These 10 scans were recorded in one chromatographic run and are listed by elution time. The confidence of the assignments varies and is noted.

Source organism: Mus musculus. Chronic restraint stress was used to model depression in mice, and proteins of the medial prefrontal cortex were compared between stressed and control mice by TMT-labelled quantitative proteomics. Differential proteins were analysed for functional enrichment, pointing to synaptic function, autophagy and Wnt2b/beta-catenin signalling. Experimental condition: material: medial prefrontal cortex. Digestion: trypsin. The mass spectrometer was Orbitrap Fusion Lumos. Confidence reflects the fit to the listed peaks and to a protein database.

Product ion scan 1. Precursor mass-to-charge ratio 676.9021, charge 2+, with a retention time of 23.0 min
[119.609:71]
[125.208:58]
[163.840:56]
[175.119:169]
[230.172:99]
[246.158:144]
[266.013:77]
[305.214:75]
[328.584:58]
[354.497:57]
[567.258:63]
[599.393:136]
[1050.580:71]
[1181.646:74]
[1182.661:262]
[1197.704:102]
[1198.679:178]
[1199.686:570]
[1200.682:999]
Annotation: none
ID: unidentified

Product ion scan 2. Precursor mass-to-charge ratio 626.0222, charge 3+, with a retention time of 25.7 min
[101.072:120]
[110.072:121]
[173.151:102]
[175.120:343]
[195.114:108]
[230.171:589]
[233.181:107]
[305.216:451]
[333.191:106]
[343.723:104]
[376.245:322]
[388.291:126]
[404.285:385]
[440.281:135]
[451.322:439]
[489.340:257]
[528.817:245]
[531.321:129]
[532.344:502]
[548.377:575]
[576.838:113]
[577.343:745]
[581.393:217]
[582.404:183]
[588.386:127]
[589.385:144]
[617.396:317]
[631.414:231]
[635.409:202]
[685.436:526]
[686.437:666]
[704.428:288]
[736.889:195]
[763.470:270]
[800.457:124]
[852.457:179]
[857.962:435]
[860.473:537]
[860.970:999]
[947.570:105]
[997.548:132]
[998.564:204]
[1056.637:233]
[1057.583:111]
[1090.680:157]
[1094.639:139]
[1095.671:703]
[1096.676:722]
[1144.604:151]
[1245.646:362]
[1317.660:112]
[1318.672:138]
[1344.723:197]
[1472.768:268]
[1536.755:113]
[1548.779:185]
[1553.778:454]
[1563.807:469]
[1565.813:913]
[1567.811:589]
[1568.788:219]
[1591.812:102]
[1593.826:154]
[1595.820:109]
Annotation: none
ID: not identified

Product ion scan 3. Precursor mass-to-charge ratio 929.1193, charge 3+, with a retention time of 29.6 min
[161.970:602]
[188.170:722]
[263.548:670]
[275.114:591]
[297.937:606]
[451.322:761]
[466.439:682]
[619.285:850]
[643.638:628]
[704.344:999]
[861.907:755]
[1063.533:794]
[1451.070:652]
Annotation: none
ID: no confident match

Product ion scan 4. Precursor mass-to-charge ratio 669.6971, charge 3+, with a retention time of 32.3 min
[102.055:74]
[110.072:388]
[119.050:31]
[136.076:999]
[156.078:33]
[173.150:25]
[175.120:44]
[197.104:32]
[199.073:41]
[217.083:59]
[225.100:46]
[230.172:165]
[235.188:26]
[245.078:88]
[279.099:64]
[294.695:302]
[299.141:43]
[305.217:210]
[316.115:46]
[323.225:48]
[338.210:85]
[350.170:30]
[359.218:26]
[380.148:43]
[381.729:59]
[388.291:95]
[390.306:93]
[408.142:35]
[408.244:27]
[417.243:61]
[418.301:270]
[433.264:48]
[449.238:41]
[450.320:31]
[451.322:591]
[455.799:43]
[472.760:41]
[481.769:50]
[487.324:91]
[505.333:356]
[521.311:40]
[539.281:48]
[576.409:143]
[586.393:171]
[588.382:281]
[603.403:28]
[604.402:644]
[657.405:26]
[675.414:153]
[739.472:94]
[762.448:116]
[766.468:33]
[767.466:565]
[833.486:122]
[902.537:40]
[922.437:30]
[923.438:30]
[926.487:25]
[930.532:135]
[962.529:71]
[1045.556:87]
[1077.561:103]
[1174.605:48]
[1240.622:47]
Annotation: none
ID: none found

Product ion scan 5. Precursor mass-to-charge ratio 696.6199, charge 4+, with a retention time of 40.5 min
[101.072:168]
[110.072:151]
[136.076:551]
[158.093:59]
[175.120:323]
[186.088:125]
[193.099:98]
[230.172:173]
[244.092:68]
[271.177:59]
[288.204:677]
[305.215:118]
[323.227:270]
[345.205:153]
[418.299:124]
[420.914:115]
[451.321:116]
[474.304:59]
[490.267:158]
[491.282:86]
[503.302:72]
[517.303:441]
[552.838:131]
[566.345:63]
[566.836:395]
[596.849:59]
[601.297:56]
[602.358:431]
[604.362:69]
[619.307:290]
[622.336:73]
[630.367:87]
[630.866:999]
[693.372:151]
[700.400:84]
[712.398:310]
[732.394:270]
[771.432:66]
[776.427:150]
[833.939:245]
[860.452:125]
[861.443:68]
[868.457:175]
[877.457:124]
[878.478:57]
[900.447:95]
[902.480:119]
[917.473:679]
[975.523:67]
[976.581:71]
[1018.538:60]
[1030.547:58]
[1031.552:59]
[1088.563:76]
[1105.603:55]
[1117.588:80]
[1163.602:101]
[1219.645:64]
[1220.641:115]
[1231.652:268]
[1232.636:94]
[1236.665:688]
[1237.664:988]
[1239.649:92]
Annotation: none
ID: no reliable match

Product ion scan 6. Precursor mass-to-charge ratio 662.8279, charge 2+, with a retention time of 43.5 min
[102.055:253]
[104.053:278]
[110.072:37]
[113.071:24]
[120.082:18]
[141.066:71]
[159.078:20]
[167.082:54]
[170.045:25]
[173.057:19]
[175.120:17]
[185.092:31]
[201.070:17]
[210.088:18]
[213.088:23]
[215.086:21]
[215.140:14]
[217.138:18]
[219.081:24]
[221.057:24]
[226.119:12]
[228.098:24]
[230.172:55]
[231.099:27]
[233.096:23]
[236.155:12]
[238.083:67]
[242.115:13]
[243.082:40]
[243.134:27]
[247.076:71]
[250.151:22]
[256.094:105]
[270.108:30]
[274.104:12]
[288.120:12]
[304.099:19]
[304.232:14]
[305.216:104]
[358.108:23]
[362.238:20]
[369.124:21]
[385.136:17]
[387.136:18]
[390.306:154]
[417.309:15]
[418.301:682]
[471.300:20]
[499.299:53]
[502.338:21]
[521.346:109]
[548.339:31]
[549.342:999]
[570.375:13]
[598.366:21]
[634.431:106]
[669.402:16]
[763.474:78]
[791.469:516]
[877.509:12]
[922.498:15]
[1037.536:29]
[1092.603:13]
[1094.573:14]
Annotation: none
ID: unknown

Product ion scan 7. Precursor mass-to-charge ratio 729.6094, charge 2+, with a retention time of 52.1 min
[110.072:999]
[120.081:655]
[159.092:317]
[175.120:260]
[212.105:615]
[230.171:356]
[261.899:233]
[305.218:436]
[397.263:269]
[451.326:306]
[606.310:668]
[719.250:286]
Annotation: none
ID: unknown

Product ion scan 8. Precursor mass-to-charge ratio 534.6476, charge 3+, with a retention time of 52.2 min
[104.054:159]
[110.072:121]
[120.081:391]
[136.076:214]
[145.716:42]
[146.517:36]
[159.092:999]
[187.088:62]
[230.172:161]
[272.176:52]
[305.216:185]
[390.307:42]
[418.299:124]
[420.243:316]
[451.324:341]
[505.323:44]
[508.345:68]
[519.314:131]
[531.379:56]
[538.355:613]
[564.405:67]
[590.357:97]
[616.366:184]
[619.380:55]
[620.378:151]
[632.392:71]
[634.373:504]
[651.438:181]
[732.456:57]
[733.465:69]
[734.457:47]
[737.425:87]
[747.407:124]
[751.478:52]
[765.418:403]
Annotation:
y1: 451.324
y2: 538.355
y3: 651.438
b1: 420.243
b3: 634.373
b4: 765.418
b3-H2O: 616.366
b4-H2O: 747.407
a4: 737.425
immonium M: 104.054
immonium W: 159.092
whole tag: 305.216
ID: [TMTpro]-DITMWLSK[TMTpro] (confidence 95%)
Modified residues: a TMTpro tag on the N-terminus and a TMTpro tag on K8
Theoretical neutral mass: 1600.9144 Da
Share of listed intensity explained: 65%

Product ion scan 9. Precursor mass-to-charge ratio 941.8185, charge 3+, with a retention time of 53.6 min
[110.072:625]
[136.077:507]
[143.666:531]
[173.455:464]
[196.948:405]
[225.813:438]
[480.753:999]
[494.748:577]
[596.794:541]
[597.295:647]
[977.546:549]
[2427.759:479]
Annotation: none
ID: no peptide assigned

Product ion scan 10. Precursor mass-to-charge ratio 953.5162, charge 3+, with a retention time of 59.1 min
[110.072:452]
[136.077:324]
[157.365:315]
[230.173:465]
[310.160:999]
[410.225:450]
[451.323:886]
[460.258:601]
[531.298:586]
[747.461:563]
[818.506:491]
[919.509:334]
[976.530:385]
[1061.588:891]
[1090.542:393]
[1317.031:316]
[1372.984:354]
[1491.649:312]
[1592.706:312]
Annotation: none
ID: none found